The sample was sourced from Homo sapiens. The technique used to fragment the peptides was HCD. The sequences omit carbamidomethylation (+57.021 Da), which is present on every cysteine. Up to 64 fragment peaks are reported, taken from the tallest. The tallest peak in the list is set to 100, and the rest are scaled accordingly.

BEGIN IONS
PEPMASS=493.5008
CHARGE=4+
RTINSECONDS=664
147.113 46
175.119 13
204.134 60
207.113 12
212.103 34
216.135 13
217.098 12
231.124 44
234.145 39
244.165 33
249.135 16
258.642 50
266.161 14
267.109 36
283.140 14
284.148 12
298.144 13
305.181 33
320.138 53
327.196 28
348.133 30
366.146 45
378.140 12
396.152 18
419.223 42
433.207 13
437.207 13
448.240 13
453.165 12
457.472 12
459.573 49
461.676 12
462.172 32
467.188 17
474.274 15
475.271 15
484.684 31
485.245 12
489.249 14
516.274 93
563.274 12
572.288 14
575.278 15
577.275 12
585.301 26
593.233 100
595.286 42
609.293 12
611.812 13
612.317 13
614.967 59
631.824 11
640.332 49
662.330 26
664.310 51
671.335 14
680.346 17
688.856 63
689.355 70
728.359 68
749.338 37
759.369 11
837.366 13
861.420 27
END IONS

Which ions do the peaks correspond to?
147.11 y1 +K, 234.15 y2 +S, 305.18 y3 +A, 419.22 y4 +N, 516.27 y5 +P, 258.64 y5^2+, 611.81 y11^2+, 640.33 y12^2+ +G, 688.86 y13^2+ +P, 459.57 y13^3+, 614.97 y17^3+, 266.16 b2 +KH, 595.29 b5 +EEA, 298.14 b5^2+, 671.34 b12^2+, 728.36 b13^2+ +N, 216.14 y2-18, 612.32 y6-18, 631.82 y12-17^2+, 680.35 y13-17^2+, 249.14 b2-17, 577.28 b5-18, 662.33 b12-18^2+, 489.25 precursor-17^4+, 212.10 NP internal, 267.11 HE internal, 283.14 PNA internal, 378.14 HEE-18 internal, 396.15 HEE internal, 448.24 PGHR internal, 467.19 HEEA internal, 689.36 y13^2+ 13C

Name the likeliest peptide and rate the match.
KHEEAPGHRPTTNPNASK, probability 99%

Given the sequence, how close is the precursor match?
Since the calculated m/z is 493.5002, the error works out to +1.1 ppm.